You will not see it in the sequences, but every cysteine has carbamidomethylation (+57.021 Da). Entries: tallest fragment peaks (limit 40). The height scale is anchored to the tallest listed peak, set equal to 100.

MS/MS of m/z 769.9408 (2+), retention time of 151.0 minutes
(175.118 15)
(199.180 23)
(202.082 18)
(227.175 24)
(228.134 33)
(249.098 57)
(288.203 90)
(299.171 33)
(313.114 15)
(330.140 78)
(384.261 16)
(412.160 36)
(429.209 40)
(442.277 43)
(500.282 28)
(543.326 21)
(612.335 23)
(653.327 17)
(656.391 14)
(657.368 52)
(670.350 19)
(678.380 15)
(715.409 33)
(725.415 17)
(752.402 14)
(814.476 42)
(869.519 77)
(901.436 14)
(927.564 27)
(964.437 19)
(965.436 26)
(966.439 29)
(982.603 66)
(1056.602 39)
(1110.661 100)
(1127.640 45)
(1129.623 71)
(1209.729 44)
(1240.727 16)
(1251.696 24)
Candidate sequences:
1. SNQVQLVINTPIGR (very likely, 90%)
PTMs: none; Error: +6.1 ppm; Cleavages seen: 9 of 13; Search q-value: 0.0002; Residues whose order the peaks leave open: S1-N2, V7-I8, P11-G13
Peak identities:
- y1, 175.12
- b2, 202.08
- b3-NH3, 313.11
- b3, 330.14
- b4, 429.21
- y4, 442.28
- y5, 543.33
- b6-NH3, 653.33
- y6, 657.37
- b6, 670.35
- y8, 869.52
- y9, 982.60
- y10, 1110.66
- y11, 1209.73
Likely interfering peptide: AGVALAEIVSKPDLR, charge 2, m/z 769.95; its peaks: b3 228.13, y2 288.20, b4 299.17, y4 500.28, b7 612.34, y6 715.41, b8 725.42, y7 814.48, y8 927.56, y9 1056.60, y10 1127.64, y11 1240.73, b13 1251.70

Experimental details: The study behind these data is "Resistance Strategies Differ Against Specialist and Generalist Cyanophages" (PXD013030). The sample: organism: Synechococcus; treatment: uninfected. The sample was digested using trypsin. Data were collected with HCD fragmentation on Q Exactive.